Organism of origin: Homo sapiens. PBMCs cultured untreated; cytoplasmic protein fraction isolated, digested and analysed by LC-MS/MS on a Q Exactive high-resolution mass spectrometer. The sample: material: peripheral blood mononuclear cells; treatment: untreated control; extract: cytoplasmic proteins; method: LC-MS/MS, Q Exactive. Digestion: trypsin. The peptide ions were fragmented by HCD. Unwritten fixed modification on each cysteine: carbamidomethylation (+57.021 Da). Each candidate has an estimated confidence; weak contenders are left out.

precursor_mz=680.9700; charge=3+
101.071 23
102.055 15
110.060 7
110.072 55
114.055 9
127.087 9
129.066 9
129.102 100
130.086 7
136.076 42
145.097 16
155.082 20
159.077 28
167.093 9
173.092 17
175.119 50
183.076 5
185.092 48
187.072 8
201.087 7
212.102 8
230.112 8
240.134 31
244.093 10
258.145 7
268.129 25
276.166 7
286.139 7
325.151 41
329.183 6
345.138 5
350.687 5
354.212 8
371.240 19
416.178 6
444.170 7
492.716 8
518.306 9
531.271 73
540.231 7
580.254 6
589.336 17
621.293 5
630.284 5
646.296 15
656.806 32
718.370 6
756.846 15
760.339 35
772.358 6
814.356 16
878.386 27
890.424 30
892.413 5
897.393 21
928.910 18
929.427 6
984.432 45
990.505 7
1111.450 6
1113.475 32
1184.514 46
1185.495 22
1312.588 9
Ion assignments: 102.055 imm E | 110.072 imm H | 175.119 y1 | 212.102 int ATG-H2O | 230.112 int ATG | 329.183 int AEK | 354.212 y3-NH3 | 371.240 y3 | 492.716 y8++ | 531.271 y4 | 646.296 y5 | 656.806 y11++ | 756.846 y13++ | 760.339 y6 | 897.393 y7 | 984.432 y8 | 1113.475 y9 | 1184.514 y10 | 1312.588 y11
Peptide: [Carbamyl]-AATGANAEKAESHNDCPVR
Confidence in the match: probable, 90%
Not ruled out: none found
Modifications: carbamylation on the N-terminus
Mass error: -9.7 ppm
Explained intensity: 41%
Cleavages seen: 11 of 18
Order not shown by the fragments: A1-N6, A7-E8, P17-V18